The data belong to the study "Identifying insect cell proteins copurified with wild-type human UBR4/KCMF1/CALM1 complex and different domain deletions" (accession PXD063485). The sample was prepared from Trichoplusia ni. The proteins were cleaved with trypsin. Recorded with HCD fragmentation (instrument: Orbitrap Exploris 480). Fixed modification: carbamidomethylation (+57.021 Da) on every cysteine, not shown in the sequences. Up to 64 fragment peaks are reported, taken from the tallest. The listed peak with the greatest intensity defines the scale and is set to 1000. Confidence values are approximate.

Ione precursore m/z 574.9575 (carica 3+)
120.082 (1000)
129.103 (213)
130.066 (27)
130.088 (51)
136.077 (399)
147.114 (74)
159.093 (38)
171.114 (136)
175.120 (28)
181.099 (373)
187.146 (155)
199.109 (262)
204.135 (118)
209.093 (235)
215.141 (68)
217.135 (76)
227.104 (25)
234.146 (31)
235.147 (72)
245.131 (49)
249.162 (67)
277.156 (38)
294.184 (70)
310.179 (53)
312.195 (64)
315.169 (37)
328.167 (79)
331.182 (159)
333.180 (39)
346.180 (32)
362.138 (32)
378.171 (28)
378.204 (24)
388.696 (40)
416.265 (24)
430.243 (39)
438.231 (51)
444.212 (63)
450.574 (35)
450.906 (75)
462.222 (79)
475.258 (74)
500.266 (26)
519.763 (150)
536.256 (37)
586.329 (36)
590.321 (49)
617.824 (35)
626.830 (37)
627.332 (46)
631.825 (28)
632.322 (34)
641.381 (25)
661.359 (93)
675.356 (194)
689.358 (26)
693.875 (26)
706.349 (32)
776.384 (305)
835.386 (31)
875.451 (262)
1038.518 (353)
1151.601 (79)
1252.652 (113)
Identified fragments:
147.114,y1
204.135,y2
333.180,y3
462.222,y4
590.321,y5
661.359,y6
331.182,y6++
776.384,y7
388.696,y7++
875.451,y8
438.231,y8++
1038.518,y9
519.763,y9++
1151.601,y10
1252.652,y11
626.830,y11++
675.356,y12++
450.574,y12+++
227.104,b2
129.103,y1-H2O
130.088,y1-NH3
315.169,y3-H2O
444.212,y4-H2O
617.824,y11-H2O++
209.093,b2-H2O
199.109,a2
346.180,a3
187.146,int. TI-CO
215.141,int. TI
217.135,int. PF-CO
245.131,int. PF
249.162,int. IY-CO
277.156,int. IY
294.184,int. PTI-H2O
312.195,int. PTI
378.171,int. YVD
378.204,int. TIY
475.258,int. PTIY
689.358,int. PTIYVD
120.082,F immonium
136.077,Y immonium
627.332,y11++ isotope
Best match: EPFPTIYVDAKEEGK (99%)
Modified residues: none | Chemical formula: C79H119N17O26 | Monoisotopic mass: 1721.8512 Da | Error: -0.3 ppm | Order not shown by the fragments: E1-P2